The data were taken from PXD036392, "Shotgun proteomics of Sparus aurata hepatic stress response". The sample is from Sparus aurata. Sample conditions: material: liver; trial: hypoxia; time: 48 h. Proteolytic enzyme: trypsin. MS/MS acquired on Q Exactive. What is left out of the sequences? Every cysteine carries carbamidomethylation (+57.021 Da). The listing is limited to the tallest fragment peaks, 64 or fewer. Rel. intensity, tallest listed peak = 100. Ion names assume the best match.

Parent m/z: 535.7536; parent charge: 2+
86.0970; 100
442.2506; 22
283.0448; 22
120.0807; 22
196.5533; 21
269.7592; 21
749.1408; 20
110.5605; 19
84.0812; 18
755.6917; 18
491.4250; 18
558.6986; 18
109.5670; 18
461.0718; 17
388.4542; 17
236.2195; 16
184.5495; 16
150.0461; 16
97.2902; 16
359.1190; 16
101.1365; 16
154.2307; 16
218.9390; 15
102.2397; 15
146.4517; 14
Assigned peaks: 359.1190 -> b3; 84.0812 -> immonium K-17
Suggested sequence: ENDTVTYTK (weak)